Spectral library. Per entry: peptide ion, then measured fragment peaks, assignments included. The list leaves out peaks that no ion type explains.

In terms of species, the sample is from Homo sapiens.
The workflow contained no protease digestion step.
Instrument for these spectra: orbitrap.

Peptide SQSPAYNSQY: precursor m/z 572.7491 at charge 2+
216.098 ; intensité 100 [b2]
136.075 ; intensité 97 [Imm-Y]
182.081 ; intensité 70 [y1]
303.129 ; intensité 33 [b3]
293.111 ; intensité 30 [y2-NH3]
101.071 ; intensité 29 [Imm-Q]
292.128 ; intensité 22 [y2-H2O]
84.045 ; intensité 21 [Imm-Q-NH3]
256.130 ; intensité 18 [internal SPA]
199.071 ; intensité 18 [b2-NH3]
533.234 ; intensité 17 [internal PAYNS]
471.218 ; intensité 17 [b5]
332.161 ; intensité 14 [internal PAY]
278.114 ; intensité 14 [internal YN]
446.203 ; intensité 13 [internal PAYN]
169.097 ; intensité 13 [internal PA]
616.269 ; intensité 12 [b6-H2O]
87.056 ; intensité 11 [Imm-N]
634.284 ; intensité 11 [b6]
731.300 ; intensité 11 [b7-NH3]
198.087 ; intensité 11 [b2-H2O]
310.141 ; intensité 10 [y2]
202.083 ; intensité 9 [internal NS]
419.194 ; intensité 9 [internal SPAY]
286.104 ; intensité 8 [b3-NH3]
185.093 ; intensité 8 [internal SP]
380.144 ; intensité 7 [y3-NH3]
963.428 ; intensité 6 [b9]
825.340 ; intensité 6 [y7-NH3]
238.119 ; intensité 5 [internal SPA-H2O]
365.145 ; intensité 5 [internal YNS]
453.209 ; intensité 5 [b5-H2O]
493.201 ; intensité 5 [y4-H2O]
Confidence: almost certain, 99%

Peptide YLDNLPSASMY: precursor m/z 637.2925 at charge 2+
136.075 ; intensité 100 [Imm-Y]
182.081 ; intensité 94 [y1]
104.053 ; intensité 93 [Imm-M]
343.161 ; intensité 66 [internal LDN]
619.309 ; intensité 61 [b5]
655.274 ; intensité 41 [y6]
506.225 ; intensité 37 [b4]
249.160 ; intensité 27 [a2]
313.122 ; intensité 24 [y2]
591.311 ; intensité 23 [a5]
277.155 ; intensité 20 [b2]
191.085 ; intensité 17 [internal SM-CO]
238.119 ; intensité 17 [internal PSA-H2O]
602.282 ; intensité 13 [b5-NH3]
230.077 ; intensité 12 [internal DN]
219.080 ; intensité 12 [internal SM]
256.129 ; intensité 8 [internal PSA]
392.182 ; intensité 7 [b3]
961.463 ; intensité 7 [b9]
785.385 ; intensité 6 [b7-H2O]
857.411 ; intensité 5 [b8-NH3]
185.092 ; intensité 5 [internal PS]
228.135 ; intensité 5 [internal NL]
246.110 ; intensité 4 [internal SAS]
489.197 ; intensité 4 [b4-NH3]
200.138 ; intensité 4 [internal NL-CO]
157.096 ; intensité 3 [internal PS-CO]
159.076 ; intensité 3 [internal SA]
Confidence: almost certain, 99%

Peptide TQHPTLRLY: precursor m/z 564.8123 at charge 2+
762.451 ; intensité 100 [y6]
110.072 ; intensité 48 [Imm-H]
899.506 ; intensité 44 [y7]
86.097 ; intensité 36 [Imm-L/I]
136.076 ; intensité 36 [Imm-Y]
182.081 ; intensité 21 [y1]
367.173 ; intensité 21 [b3]
441.253 ; intensité 9 [y7-H2O 2+]
349.159 ; intensité 8 [b3-H2O]
84.043 ; intensité 7 [Imm-Q-NH3]
101.071 ; intensité 7 [Imm-Q]
381.730 ; intensité 7 [y6 2+]
665.395 ; intensité 6 [y5]
230.113 ; intensité 5 [b2]
235.118 ; intensité 4 [internal HP]
283.139 ; intensité 3 [b5 2+]
213.085 ; intensité 2 [b2-NH3]
Confidence: almost certain, 99%

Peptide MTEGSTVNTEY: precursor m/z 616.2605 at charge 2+
182.081 ; intensité 100 [y1]
136.075 ; intensité 75 [Imm-Y]
293.113 ; intensité 52 [y2-H2O]
102.055 ; intensité 38 [Imm-E]
205.101 ; intensité 25 [a2]
104.053 ; intensité 25 [Imm-M]
688.298 ; intensité 22 [b7-H2O]
233.095 ; intensité 19 [b2]
215.085 ; intensité 16 [b2-H2O]
589.226 ; intensité 15 [b6-H2O]
87.056 ; intensité 9 [Imm-N]
288.118 ; intensité 9 [internal TEG]
344.126 ; intensité 9 [b3-H2O]
508.205 ; intensité 9 [y4-H2O]
419.158 ; intensité 6 [b4]
820.349 ; intensité 6 [b8]
706.303 ; intensité 6 [b7]
607.237 ; intensité 5 [b6]
488.182 ; intensité 4 [b5-H2O]
903.376 ; intensité 4 [b9-H2O]
375.153 ; intensité 4 [internal TEGS]
394.158 ; intensité 4 [y3-H2O]
311.123 ; intensité 4 [y2]
Confidence: almost certain, 99%